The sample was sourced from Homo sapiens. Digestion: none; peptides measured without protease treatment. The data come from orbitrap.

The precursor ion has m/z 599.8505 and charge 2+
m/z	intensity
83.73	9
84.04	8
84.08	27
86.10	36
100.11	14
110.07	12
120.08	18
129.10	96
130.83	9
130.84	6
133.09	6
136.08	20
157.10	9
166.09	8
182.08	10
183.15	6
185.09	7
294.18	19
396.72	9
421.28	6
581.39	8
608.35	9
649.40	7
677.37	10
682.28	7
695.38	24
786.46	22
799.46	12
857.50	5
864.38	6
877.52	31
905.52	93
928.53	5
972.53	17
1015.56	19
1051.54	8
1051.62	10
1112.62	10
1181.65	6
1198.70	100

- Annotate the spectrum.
  y1 166.09
y2 294.18
b2 185.09
b6 608.35
b7 695.38
b8²⁺ 396.72
b9 905.52
b7-H2O 677.37
a2 157.10
a9 877.52
immonium K-NH3 84.08
immonium L/I 86.10
immonium F 120.08

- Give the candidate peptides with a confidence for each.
  * SPRAPVSPLKF (prob. 99%)
Likely interfering peptide: SPSAAHFITRL [z=2] - y5 649.40, y6 786.46, y7 857.50, y8 928.53, y9 1015.56, y10 1112.62